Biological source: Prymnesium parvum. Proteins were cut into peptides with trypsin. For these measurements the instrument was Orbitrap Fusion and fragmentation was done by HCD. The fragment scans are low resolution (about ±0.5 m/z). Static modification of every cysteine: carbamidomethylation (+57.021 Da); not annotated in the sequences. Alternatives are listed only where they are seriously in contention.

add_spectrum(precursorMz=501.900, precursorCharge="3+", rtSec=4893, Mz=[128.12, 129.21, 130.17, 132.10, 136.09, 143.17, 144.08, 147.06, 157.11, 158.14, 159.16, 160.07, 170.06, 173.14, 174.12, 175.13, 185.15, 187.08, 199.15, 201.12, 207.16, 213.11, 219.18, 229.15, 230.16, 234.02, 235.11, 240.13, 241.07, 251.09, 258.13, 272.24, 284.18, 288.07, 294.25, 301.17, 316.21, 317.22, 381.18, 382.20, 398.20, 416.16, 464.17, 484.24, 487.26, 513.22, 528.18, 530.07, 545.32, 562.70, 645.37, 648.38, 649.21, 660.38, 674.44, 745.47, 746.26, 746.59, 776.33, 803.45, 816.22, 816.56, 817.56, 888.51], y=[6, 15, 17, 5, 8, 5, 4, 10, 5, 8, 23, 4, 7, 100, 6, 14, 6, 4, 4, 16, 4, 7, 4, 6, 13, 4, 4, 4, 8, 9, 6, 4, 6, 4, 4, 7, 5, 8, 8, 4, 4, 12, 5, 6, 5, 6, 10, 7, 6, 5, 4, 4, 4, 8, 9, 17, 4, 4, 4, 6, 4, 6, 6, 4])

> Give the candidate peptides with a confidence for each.
SLDYHNFVFSM(ox)K
Probability correct: 99%

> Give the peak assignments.
  129.21 y1-H2O
  130.17 y1-NH3
  136.09 imm Y
  147.06 y1
  173.14 a2
  201.12 b2
  294.25 y2
  316.21 b3
  381.18 y3
  513.22 y8(2+)
  528.18 y4
  888.51 y7

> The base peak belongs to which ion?
The peak at m/z 173.14 is assigned to a2, which represents the first 2 residues (SL), charge 1+, minus CO.